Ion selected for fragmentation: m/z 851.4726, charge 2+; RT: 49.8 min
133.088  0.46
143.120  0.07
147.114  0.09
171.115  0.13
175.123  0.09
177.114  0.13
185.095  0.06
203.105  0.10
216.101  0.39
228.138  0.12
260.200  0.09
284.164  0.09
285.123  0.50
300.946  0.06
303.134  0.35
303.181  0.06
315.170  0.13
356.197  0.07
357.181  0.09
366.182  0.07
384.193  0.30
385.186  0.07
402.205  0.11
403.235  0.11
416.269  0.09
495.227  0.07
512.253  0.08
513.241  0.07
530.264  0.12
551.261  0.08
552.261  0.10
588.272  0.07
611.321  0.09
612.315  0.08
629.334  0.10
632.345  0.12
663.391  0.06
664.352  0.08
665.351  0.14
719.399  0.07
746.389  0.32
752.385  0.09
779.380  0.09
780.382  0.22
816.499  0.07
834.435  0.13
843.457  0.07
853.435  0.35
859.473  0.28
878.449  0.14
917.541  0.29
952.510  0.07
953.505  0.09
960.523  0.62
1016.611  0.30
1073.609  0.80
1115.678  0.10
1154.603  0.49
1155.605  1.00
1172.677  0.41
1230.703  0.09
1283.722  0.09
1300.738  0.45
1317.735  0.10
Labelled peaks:
y1 +R 175.123
y2 +Q 303.181
y3 +L 416.269
y5 +SE 632.345
y6 +N 746.389
y7 +L 859.473
y8 +T 960.523
y9 +L 1073.609
y10 +V 1172.677
y11 +Q 1300.738
b2 +TN 216.101
b3 +S 303.134
b4 +V 402.205
b5 +Q 530.264
b6 +V 629.334
y11-NH3 1283.722
b3-H2O 285.123
b4-H2O 384.193
b5-H2O 512.253
b5-NH3 513.241
b6-H2O 611.321
internal VQ 228.138
internal SVQ 315.170
Hits:
1. TNSVQVLTLNSELQR (0.99)
Modifications: none
Formula: C71H124N22O26
Theoretical neutral mass: 1700.9057 Da
Mass error: +14.6 ppm
Observed mass: 1700.931 Da

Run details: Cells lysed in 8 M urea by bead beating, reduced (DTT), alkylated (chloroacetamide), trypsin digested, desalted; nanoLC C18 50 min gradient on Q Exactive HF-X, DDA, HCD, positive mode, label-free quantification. Sample details: material: bacterial cells; medium: meat simulation medium; time: exponential growth phase. The sample was digested using trypsin. The measurements used Q Exactive HF-X as the mass spectrometer and HCD for fragmentation.